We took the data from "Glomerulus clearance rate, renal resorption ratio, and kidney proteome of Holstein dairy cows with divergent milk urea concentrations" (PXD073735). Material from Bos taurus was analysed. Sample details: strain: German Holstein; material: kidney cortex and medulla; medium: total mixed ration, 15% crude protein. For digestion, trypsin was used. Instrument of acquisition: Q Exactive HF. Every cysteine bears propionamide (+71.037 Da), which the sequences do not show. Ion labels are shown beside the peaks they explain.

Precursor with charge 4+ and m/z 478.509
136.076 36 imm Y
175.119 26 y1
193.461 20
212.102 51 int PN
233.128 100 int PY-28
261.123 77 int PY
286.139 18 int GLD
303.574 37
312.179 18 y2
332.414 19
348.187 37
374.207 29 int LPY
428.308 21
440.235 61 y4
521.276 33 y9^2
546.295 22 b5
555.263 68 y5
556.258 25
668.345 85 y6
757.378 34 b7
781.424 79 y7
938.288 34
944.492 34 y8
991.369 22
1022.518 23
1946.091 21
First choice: LGLDFPNLPYLIDGAHR - confident, 99%
PTMs: none
Calculated monoisotopic mass: 1910.0050 Da
Explained intensity: 75%
Bonds covered: 10 of 16
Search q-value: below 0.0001
Order taken from the database: L1-F5, P6-N7, G14-A15